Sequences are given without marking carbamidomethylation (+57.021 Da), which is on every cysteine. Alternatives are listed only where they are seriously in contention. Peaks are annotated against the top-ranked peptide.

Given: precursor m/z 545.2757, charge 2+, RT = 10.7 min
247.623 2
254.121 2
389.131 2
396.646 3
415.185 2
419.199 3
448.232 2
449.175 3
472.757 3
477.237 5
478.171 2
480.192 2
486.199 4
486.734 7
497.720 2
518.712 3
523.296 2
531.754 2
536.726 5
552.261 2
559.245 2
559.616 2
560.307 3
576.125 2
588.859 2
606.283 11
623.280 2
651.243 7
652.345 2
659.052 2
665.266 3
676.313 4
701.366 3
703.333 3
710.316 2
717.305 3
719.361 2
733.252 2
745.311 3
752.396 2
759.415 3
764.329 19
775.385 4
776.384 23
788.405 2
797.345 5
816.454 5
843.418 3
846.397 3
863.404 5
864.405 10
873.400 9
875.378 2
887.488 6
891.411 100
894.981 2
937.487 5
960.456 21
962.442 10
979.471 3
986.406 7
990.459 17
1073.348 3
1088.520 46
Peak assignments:
* 477.237 = y5
* 606.283 = y6
* 719.361 = y7
* 776.384 = y8
* 891.411 = y9
* 990.459 = y10
* 873.400 = y9-H2O
* 486.734 = y10-H2O++
* 652.345 = b7-H2O
* 389.131 = EGSD internal
* 415.185 = DGLE internal
Likeliest peptide: VVDGLEGSDAK
Reliability: 0.99
PTMs: none
Elemental formula: C45H76N12O19
Monoisotopic mass: 1088.5350 Da
Precursor error: +1.7 ppm
Backbone bonds with an ion: 6 of 10
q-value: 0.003
Neutral mass: 1088.537 Da
Cleavage: one end was not made by the enzyme
Residues the ladder does not order: G7-K11

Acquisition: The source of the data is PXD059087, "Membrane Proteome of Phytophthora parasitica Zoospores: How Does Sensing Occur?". Material from Phytophthora nicotianae was analysed. Experimental condition: material: zoospore flagella membrane fraction; time: zoospore stage; medium: V8 liquid medium, then 2% water agar for 7 days, zoospores released in water; extract: membrane-enriched (Mem-PER), SDS-PAGE gel band in-gel tryptic digest. Digest: trypsin. Instrument = timsTOF Pro.